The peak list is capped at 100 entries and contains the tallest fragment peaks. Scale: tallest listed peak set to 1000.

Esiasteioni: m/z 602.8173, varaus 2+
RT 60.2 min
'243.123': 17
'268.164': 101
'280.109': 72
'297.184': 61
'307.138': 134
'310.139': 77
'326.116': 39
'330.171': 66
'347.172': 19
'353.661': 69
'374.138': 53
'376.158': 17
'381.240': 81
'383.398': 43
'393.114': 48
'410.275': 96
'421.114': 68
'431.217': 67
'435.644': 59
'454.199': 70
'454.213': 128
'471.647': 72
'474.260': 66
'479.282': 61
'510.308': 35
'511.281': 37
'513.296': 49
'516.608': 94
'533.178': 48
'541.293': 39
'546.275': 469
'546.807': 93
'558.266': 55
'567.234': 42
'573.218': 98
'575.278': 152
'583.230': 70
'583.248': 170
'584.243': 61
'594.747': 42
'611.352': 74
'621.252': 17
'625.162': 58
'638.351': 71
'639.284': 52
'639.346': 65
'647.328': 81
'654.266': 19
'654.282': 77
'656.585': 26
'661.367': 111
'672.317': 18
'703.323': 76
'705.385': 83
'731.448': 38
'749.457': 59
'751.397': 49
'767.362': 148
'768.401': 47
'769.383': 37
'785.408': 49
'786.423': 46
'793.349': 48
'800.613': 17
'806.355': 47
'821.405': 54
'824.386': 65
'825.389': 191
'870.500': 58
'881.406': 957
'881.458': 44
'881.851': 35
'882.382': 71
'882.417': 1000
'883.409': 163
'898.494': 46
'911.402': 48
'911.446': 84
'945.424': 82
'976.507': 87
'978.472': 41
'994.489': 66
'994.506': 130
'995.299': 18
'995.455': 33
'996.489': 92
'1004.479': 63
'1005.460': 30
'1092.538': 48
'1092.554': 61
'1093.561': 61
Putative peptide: LPIGGLAEFC(+57.02)K
How sure: 99%
Mods: carbamidomethylation on C10; Monoisotopic mass: 1203.6322 Da; Intensity explained: 31%; Bonds covered: 9 of 10; Residues whose order the peaks leave open: C10-K11
Ion assignments:
  268.164 internal-PIG
  307.138 y2
  381.240 b4
  454.213 y3
  546.275 y10^2+
  583.248 y4
  654.282 y5
  767.362 y6
  824.386 y7
  870.500 a9
  881.406 y8
  898.494 b9
  994.489 y9

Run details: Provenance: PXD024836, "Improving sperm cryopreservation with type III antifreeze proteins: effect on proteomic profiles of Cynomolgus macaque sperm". Enzyme: trypsin. The instrument in this experiment was timsTOF Pro.